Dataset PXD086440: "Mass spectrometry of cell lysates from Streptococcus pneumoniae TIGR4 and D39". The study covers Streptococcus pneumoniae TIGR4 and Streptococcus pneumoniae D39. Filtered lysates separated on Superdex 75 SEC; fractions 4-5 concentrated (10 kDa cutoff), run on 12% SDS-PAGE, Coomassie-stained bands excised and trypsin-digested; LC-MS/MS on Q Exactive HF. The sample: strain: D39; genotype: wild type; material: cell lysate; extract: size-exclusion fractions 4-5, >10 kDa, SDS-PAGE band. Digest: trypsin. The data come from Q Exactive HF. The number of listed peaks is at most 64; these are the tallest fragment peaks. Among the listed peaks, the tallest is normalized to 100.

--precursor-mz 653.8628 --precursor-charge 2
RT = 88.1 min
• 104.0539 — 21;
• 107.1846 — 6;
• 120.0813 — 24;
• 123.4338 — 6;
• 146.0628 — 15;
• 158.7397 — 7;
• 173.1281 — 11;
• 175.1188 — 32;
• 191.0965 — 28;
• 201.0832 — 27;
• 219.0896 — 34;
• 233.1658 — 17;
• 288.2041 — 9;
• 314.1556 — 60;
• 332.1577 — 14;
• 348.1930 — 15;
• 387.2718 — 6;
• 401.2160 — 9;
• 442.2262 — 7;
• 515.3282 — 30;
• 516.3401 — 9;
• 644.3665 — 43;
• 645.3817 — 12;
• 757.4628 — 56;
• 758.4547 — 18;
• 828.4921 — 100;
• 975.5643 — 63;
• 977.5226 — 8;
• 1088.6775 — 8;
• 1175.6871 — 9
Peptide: MSLFALEQVLR
Probability: 0.65
Not ruled out: MSIFALEQVLR (prob. 0.35)
The I/L forms fit the peaks equally well.
Peak annotations (top candidate): imm(M) 104.0539 | imm(F) 120.0813 | y1 175.1188 | y2 288.2041 | b3-18 314.1556 | b3 332.1577 | internal SLF 348.1930 | y3 387.2718 | internal ALEQ 442.2262 | y4 515.3282 | y5 644.3665 | y6 757.4628 | y7 828.4921 | y8 975.5643 | y10 1175.6871